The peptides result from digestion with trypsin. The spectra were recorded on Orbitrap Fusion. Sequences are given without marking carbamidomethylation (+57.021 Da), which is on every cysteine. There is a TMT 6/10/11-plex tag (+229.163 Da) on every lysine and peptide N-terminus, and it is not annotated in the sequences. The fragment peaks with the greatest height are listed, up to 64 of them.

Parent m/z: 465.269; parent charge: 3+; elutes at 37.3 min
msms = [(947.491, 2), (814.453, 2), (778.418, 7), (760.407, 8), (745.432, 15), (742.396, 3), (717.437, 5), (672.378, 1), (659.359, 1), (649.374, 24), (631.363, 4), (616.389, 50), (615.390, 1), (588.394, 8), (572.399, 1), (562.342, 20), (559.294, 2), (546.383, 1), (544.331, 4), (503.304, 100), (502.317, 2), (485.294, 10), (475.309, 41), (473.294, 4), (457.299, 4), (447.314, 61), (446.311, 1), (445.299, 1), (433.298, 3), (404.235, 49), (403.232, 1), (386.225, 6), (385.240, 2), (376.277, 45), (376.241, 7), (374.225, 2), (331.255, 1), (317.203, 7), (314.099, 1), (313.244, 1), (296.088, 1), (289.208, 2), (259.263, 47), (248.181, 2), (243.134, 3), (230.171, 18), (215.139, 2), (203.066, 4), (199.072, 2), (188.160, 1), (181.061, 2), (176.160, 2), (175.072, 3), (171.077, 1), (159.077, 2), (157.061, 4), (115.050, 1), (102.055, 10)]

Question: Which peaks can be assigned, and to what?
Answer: 376.277 (y1); 447.314 (y2); 562.342 (y3); 649.374 (y4); 778.418 (y5); 317.203 (b1); 404.235 (b2); 503.304 (b3); 616.389 (b4); 745.432 (b5); 947.491 (b7); 544.331 (y3-18); 631.363 (y4-18); 760.407 (y5-18); 386.225 (b2-18); 485.294 (b3-18); 814.453 (b6-18); 289.208 (a1); 376.241 (a2); 475.309 (a3); 588.394 (a4); 717.437 (a5); 175.072 (internal-SD-28); 203.066 (internal-SD); 215.139 (internal-LE-28); 243.134 (internal-LE); 102.055 (immonium E); 230.171 (intact tag)

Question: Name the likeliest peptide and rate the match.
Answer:
1. SSVLESDAK (prob. 0.99)

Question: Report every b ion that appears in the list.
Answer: b1, b2, b3, b4, b5 and b7.

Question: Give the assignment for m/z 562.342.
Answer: The peak at m/z 562.342 is assigned to y3, which represents the last 3 residues (DAK), charge 1+.

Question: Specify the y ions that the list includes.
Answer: y1, y2, y3, y4 and y5.

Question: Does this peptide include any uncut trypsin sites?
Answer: No.